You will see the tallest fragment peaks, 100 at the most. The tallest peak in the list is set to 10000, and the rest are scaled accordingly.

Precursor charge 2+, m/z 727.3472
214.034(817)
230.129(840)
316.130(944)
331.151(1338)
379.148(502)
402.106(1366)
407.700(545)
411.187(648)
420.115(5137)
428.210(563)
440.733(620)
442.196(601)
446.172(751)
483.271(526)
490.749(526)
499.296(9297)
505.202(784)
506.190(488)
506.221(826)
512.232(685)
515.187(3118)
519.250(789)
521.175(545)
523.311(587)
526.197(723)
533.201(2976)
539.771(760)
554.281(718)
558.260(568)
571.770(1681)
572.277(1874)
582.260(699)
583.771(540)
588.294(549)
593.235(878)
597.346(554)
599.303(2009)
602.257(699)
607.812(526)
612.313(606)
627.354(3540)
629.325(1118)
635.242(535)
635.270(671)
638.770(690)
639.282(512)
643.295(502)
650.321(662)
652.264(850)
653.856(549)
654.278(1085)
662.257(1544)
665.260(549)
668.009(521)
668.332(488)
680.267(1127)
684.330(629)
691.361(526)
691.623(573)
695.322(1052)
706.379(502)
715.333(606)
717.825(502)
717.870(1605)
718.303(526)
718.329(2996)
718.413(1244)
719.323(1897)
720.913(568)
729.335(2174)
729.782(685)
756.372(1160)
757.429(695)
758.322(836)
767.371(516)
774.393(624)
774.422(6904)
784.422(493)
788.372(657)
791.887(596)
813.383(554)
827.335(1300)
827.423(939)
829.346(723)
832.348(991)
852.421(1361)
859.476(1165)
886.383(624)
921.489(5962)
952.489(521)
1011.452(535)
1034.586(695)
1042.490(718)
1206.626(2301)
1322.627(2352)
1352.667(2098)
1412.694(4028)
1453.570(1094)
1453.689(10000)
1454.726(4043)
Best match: SC[+57.0215]GDLFFQPNLR, 99%
Mods: carbamidomethylation on C2; Molecular formula: C64H96N18O19S; Precursor error: -1.5 ppm; Explained intensity: 41%; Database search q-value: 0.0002; Protein: Glutamine-dependent NAD(+) synthetase (nadE, B2UPI0); Protein positions: 52-63; Observed mass: 1452.680 Da; Specificity: one end was not made by the enzyme; Residues whose order the peaks leave open: S1-C2, G3-D4, P9-R12
Fragment ions: 402.106 b4-H2O, 420.115 b4, 499.296 y4, 505.202 a5, 515.187 b5-H2O, 533.201 b5, 627.354 y5, 662.257 b6-H2O, 680.267 b6, 774.422 y6, 827.335 b7, 921.489 y7, 1206.626 y10, 1453.689 prec

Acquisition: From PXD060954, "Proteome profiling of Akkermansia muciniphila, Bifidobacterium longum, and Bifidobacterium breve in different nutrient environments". Taxon: Akkermansia muciniphila ATCC BAA-835. Sample conditions: strain: ATCC BAA-835; treatment: monoculture; medium: BHI base medium; material: cell pellet; time: 24 h. The digestion used trypsin. Analysis was carried out on timsTOF Pro.